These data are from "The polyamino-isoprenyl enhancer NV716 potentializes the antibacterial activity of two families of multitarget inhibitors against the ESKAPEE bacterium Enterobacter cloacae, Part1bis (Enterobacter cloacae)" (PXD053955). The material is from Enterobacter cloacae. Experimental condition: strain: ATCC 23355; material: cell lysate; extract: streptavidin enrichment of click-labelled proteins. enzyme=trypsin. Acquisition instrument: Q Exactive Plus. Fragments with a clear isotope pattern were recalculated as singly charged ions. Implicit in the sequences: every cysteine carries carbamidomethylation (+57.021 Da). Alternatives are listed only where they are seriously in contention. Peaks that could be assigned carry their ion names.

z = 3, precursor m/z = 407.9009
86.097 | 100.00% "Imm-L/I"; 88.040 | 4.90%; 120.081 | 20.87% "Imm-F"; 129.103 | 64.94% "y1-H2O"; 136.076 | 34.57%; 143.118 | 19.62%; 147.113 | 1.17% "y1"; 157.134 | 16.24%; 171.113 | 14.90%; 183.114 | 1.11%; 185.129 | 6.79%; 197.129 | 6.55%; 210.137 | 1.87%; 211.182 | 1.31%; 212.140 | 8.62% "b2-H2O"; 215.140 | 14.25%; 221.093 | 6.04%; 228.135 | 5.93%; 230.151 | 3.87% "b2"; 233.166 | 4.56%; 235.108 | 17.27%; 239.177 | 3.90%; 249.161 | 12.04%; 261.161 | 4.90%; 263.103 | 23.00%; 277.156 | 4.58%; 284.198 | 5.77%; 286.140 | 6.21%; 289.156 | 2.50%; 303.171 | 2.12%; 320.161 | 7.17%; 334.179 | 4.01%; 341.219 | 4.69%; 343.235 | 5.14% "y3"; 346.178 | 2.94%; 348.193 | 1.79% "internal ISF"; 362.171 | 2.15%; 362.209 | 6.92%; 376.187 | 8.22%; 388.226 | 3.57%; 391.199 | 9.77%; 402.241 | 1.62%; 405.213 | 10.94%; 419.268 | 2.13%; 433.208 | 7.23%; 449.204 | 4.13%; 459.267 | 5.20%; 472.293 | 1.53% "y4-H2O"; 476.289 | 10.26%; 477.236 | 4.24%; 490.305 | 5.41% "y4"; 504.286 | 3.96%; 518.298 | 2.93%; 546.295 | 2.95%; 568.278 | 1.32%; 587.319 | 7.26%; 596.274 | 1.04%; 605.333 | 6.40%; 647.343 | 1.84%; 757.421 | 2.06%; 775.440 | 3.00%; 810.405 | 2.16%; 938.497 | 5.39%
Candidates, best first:
1. KTSAGSISFPVK: fairly high, 90%
Modifications: none
Calculated mass: 1220.6765 Da
Error: +3.6 ppm
Intensity explained: 37%
Cleavages seen: 4 of 11
Taxon: Enterobacter cloacae
Measured neutral mass: 1220.681 Da
Order not shown by the fragments: K1-T2, S3-S8, P10-V11